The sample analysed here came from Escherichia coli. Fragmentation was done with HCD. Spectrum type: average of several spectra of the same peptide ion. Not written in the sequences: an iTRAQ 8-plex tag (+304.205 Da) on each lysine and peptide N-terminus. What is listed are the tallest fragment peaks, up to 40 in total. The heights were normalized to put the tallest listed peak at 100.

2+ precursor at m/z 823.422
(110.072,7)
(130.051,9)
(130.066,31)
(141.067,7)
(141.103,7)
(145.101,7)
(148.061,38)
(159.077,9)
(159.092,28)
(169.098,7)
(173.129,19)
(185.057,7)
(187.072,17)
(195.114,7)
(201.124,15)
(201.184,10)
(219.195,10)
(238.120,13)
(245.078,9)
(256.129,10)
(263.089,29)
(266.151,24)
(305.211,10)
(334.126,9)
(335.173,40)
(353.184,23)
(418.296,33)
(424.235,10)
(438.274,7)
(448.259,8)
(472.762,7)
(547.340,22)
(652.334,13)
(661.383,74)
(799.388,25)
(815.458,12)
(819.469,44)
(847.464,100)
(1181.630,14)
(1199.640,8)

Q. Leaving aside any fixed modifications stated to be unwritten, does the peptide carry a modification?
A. None to report.

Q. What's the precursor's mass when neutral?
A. It comes to 1644.829 Da, via (m/z − 1.00728) × 2.

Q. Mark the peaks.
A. 130.051 is y1-H2O | 141.067 is int(AS-H2O) | 141.103 is int(PA-CO) | 148.061 is y1 | 159.077 is int(AS) | 159.092 is Imm-W | 169.098 is int(PA) | 173.129 is int(SI-CO) | 187.072 is int(AD) | 195.114 is int(PP) | 201.124 is int(SI) | 238.120 is int(PAS-H2O) | 245.078 is y2-H2O | 256.129 is int(PAS) | 263.089 is y2 | 266.151 is int(PPA) | 305.211 is whole tag | 334.126 is y3 | 353.184 is int(PPAS) | 418.296 is b1 | 547.340 is b2 | 661.383 is b3 | 799.388 is y8 | 819.469 is a4 | 847.464 is b4 | 1181.630 is b8-H2O | 1199.640 is b8

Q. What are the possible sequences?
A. LENWPPASIADE - 99%